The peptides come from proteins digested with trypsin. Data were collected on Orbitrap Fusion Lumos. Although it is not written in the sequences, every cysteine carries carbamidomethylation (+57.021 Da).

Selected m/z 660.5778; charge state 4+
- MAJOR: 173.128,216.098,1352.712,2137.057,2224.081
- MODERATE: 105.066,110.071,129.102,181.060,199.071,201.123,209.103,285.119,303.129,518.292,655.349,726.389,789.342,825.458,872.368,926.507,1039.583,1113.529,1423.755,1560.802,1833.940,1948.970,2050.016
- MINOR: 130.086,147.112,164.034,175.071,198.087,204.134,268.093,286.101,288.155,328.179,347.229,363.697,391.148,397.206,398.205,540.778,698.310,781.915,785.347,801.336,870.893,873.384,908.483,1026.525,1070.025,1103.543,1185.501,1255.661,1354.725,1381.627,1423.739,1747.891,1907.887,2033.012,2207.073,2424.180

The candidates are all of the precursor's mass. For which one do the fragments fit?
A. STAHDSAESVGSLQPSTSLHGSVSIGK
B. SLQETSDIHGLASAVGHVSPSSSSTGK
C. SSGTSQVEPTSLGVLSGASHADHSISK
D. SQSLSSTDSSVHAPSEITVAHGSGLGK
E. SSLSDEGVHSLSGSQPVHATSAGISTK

Result: D, SQSLSSTDSSVHAPSEITVAHGSGLGK. Matched ions (b and y): 2 for A, 3 for B, 5 for C, 22 for D and 4 for E.

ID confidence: high, 99%
Annotation: 110.071 imm. H; 129.102 y1-18; 130.086 y1-17; 147.112 y1; 173.128 SL-28 internal; 175.071 SS internal; 198.087 b2-18; 199.071 b2-17; 201.123 SL internal; 204.134 y2; 209.103 HA internal; 216.098 b2; 285.119 b3-18; 286.101 b3-17; 288.155 SLS internal; 303.129 b3; 328.179 y7(2+); 363.697 y8(2+); 391.148 SSTD internal; 398.205 b4-18; 518.292 y6; 655.349 y7; 726.389 y8; 825.458 y9; 908.483 y10-18; 926.507 y10; 1039.583 y11; 1103.543 y23-18(2+); 1255.661 y13; 1352.712 y14; 1423.755 y15; 1560.802 y16; 1833.940 y19; 1948.970 y20; 2050.016 y21; 2137.057 y22; 2207.073 y23-17; 2224.081 y23; 2424.180 y25